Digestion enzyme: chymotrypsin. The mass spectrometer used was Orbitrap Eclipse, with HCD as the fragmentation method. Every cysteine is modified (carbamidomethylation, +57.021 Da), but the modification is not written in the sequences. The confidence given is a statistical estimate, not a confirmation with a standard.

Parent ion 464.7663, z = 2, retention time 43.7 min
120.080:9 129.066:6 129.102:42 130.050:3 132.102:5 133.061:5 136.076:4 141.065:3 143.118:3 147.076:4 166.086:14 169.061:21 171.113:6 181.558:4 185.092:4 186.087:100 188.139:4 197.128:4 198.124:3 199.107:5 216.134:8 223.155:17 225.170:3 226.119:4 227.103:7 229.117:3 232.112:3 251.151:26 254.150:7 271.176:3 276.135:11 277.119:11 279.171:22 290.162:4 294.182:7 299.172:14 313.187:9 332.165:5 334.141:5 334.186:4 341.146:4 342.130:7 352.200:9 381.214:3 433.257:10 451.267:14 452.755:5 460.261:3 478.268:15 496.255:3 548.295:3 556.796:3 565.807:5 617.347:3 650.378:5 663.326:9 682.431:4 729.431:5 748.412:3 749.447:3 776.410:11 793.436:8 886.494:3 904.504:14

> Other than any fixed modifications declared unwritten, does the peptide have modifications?
No, nothing to report.

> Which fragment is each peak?
y1 +F at 166.086; y2 +K at 294.182; y3 +S at 381.214; y4 +P at 478.268; b2 +HL at 251.151; b3 +T at 352.200; b4 +V at 451.267; y4-H2O at 460.261; b3-H2O at 334.186; b4-H2O at 433.257; b6-H2O at 617.347; a2 at 223.155; int(PSK) at 313.187; imm(F) at 120.080

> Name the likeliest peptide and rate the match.
HLTVPSKF (confidence 0.99)

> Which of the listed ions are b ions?
b2, b3 and b4.

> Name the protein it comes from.
Versican core protein (VCAN, P13611), residues 254 to 261.

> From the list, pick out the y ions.
y1, y2, y3 and y4.